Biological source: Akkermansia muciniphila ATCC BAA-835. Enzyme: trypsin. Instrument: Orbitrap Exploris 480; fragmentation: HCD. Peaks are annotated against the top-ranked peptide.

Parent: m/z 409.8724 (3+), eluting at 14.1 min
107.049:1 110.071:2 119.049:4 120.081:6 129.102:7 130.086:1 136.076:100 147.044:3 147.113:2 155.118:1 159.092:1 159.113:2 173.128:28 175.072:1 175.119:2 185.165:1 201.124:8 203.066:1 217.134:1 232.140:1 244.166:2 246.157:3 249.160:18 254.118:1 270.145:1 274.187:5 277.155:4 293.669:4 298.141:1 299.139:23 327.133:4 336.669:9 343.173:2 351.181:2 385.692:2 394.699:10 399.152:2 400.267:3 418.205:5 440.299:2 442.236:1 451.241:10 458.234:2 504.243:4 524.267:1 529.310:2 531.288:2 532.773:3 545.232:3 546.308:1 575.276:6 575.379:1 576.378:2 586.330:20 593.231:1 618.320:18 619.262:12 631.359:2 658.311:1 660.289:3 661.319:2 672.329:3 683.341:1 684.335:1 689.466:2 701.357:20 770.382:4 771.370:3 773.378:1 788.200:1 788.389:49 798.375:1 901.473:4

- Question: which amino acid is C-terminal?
  Lysine (K)

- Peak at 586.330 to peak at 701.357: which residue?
  Gap 115.027: aspartate (D), residue mass 115.027.

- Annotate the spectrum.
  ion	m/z
y1 +K	147.11
y2 +P	244.17
y3 +R	400.27
y4 +E	529.31
y5 +G	586.33
y5++	293.67
y6 +D	701.36
y6++	351.18
y7 +S	788.39
y7++	394.70
y8 +L	901.47
y8++	451.24
y9++ +Y	532.77
b2 +YY	327.13
y1-H2O	129.10
y1-NH3	130.09
y6-H2O	683.34
y6-NH3	684.34
y7-H2O	770.38
y7-NH3	771.37
y7-H2O++	385.69
y8-H2O++	442.24
a2	299.14
internal LS-CO	173.13
internal SD-CO	175.07
internal LS	201.12
internal SD	203.07
internal YL-CO	249.16
internal YL	277.16
internal GER	343.17
Y immonium	136.08

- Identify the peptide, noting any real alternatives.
  YYLSDGERPK
How sure: confident, 99%